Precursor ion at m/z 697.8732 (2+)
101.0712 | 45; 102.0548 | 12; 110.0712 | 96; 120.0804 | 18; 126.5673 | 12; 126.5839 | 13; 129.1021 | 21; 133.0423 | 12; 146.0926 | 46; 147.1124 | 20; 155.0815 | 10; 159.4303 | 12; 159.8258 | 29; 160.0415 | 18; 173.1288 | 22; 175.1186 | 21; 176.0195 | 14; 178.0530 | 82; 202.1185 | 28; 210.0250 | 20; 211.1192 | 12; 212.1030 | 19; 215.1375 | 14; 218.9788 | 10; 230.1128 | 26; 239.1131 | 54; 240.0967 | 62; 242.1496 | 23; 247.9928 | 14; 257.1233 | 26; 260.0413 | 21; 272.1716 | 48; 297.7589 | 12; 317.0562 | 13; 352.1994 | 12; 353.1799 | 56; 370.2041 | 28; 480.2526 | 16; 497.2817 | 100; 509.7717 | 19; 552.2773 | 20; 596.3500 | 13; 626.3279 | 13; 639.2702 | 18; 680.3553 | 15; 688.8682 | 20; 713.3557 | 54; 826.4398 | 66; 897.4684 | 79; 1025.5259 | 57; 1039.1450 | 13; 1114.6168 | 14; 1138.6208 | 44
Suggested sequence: QQLQALSEPQPR
Reliability: 99%
Mods: none | Calculated monoisotopic mass: 1393.7314 Da | Intensity explained: 55% | Backbone bonds with an ion: 9 of 11 | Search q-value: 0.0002
Peak annotations: 101.0712 (a1) | 102.0548 (imm(E)) | 175.1186 (y1) | 239.1131 (b2-H2O) | 240.0967 (b2-NH3) | 242.1496 (internal QL) | 257.1233 (b2) | 272.1716 (y2) | 352.1994 (b3-H2O) | 353.1799 (b3-NH3) | 370.2041 (b3) | 480.2526 (b4-H2O) | 497.2817 (y4) | 552.2773 (b5-NH3) | 626.3279 (y5) | 688.8682 (p-H2O²⁺) | 713.3557 (y6) | 826.4398 (y7) | 897.4684 (y8) | 1025.5259 (y9) | 1138.6208 (y10)

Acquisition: Origin (species): Homo sapiens. Experimental condition: material: cerebrospinal fluid. Digestion protease: trypsin. Data acquired on Q Exactive. The software merged each recognised isotope cluster into one peak at charge 1.